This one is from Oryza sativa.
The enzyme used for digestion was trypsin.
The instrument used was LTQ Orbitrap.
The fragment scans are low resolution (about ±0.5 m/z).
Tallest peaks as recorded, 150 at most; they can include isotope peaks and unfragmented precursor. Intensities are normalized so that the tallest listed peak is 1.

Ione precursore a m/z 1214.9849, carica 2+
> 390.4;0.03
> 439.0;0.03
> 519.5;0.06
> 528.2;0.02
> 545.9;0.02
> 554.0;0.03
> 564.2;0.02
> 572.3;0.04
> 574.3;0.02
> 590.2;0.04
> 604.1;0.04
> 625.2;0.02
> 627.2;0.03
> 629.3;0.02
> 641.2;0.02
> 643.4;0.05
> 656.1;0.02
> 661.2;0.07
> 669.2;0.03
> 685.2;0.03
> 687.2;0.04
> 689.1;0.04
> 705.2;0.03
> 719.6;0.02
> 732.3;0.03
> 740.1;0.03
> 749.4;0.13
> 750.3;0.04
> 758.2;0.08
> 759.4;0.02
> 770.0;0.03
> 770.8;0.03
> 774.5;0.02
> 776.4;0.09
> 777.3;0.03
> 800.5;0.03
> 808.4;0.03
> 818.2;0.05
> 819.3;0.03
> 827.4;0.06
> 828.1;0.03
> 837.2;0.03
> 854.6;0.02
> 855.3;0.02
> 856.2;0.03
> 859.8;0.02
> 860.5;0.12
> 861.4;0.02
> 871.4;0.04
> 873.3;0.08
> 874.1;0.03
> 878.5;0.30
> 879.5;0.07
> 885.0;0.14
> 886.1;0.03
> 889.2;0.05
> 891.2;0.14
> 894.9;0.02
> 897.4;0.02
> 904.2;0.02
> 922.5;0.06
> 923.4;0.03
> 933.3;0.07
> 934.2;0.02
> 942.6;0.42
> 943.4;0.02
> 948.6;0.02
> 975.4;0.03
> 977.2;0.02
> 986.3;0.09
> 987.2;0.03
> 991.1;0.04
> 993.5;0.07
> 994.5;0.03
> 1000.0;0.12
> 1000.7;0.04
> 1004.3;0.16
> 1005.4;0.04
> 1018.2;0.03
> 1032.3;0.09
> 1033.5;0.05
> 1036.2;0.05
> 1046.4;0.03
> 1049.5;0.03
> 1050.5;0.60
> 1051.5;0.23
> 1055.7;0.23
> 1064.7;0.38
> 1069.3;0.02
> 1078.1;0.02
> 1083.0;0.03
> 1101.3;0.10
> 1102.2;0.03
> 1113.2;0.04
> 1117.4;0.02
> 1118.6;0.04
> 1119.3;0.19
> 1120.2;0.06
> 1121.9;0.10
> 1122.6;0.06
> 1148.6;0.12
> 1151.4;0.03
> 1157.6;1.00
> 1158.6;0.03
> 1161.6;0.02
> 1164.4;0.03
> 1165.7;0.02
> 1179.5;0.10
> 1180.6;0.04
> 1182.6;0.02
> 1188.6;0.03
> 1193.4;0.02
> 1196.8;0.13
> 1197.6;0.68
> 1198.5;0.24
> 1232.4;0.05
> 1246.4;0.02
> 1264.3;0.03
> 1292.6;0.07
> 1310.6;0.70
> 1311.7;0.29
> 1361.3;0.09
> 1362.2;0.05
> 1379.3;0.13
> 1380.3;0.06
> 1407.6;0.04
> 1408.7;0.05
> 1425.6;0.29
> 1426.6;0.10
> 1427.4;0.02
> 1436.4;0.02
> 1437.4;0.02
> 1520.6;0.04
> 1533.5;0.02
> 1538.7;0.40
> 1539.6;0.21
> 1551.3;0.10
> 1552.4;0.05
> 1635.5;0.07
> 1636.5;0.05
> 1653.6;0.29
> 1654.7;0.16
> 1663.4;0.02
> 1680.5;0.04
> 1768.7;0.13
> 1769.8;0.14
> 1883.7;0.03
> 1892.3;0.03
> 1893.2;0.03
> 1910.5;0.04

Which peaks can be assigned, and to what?
y6+ (749.4) | y7+ +E (878.5) | y8+ +D (993.5) | y9+ +G (1050.5) | y10+ +F (1197.6) | y11+ +L (1310.6) | y12+ +D (1425.6) | y13+ +L (1538.7) | y14+ +D (1653.6) | y15+ +D (1768.7) | y15++ (885.0) | y16+ +D (1883.7) | y16++ (942.6) | y17++ +D (1000.0) | y18++ +E (1064.7) | y19++ +D (1121.9) | y20++ +A (1157.6) | b6+ (661.2) | b7+ +D (776.4) | b8+ +D (891.2) | b9+ +L (1004.3) | b10+ +D (1119.3) | b11+ +L (1232.4) | b12+ +F (1379.3) | b14+ +GD (1551.3) | b15+ +E (1680.5) | y6-NH3+ (732.3) | y8-H2O+ (975.4) | y9-H2O+ (1032.3) | y10-H2O+ (1179.5) | y11-H2O+ (1292.6) | y12-H2O+ (1407.6) | y13-H2O+ (1520.6) | y18-H2O++ (1055.7) | y20-H2O++ (1148.6) | b5-H2O+ (528.2) | b7-H2O+ (758.2) | b8-H2O+ (873.3) | b9-H2O+ (986.3) | b10-H2O+ (1101.3) | b12-H2O+ (1361.3) | b14-H2O+ (1533.5) | y6+ M+1 (750.3) | b7-H2O+ M+1 (759.4) | b7+ M+1 (777.3) | b8-H2O+ M+1 (874.1) | y7+ M+1 (879.5) | b9-H2O+ M+1 (987.2) | y8+ M+1 (994.5) | b9+ M+1 (1005.4) | y9+ M+1 (1051.5) | b10-H2O+ M+1 (1102.2) | b10+ M+1 (1120.2) | y10-H2O+ M+1 (1180.6) | y10+ M+1 (1198.5) | y11+ M+1 (1311.7) | b12-H2O+ M+1 (1362.2) | b12+ M+1 (1380.3) | y12+ M+1 (1426.6) | y13+ M+1 (1539.6) | b14+ M+1 (1552.4) | y14+ M+1 (1654.7) | y15+ M+1 (1769.8)

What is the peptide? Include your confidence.
* DADEDDDDLDLFGDETEEDKK: 99%

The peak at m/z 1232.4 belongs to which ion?
mz=1232.4; ion=b11+; description=the first 11 residues (DADEDDDDLDL), charge 1+

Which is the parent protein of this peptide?
Elongation factor 1-beta (Os07g0662500, P29545), residues 96 to 116 (not unique: other genes encoding it, 1).

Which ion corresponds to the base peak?
The m/z 1157.6 peak is y20++, meaning the last 20 residues (ADEDDDDLDLFGDETEEDKK), charge 2+.